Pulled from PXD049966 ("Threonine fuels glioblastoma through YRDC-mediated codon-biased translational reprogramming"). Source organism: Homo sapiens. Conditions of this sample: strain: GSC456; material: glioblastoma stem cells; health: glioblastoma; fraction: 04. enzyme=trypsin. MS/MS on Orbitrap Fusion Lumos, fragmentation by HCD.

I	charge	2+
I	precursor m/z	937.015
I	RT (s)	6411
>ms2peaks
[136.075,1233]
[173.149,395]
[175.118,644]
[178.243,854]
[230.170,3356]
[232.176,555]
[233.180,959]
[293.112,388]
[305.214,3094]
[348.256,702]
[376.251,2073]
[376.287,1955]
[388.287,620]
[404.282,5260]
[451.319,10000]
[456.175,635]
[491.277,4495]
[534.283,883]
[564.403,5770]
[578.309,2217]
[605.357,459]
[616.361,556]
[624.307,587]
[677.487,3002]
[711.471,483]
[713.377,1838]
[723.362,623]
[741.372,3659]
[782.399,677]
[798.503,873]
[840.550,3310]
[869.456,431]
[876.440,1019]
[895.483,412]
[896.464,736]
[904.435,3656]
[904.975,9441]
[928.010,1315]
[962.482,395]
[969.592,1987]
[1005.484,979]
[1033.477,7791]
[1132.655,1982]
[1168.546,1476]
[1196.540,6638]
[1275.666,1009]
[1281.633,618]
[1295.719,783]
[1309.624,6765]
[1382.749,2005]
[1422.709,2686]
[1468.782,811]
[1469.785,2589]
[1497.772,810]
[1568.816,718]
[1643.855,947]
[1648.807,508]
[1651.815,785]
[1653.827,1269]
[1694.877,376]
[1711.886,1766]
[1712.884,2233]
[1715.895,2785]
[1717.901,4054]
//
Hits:
* [TMTpro]-ADSYYEYLLK[TMTpro]	0.99
Theoretical neutral mass: 1872.0166 Da
Intensity explained: 62%
Backbone bonds with an ion: 9 of 9
From protein: Endoplasmic reticulum mannosyl-oligosaccharide 1,2-alpha-mannosidase (MAN1B1, Q9UKM7)
Species: Homo sapiens
Assigned peaks:
* 136.08 = immonium Y
* 293.11 = internal-YE
* 305.21 = tag ion
* 348.26 = a_1
* 376.25 = b_1
* 451.32 = y_1
* 456.18 = internal-YYE
* 491.28 = b_2
* 564.40 = y_2
* 578.31 = b_3
* 677.49 = y_3
* 713.38 = a_4
* 723.36 = b_4-H2O
* 741.37 = b_4
* 840.55 = y_4
* 876.44 = a_5
* 904.44 = b_5
* 928.01 = precursor-H2O++
* 969.59 = y_5
* 1005.48 = a_6
* 1033.48 = b_6
* 1132.66 = y_6
* 1168.55 = a_7
* 1196.54 = b_7
* 1281.63 = a_8
* 1295.72 = y_7
* 1309.62 = b_8
* 1382.75 = y_8
* 1422.71 = b_9
* 1497.77 = y_9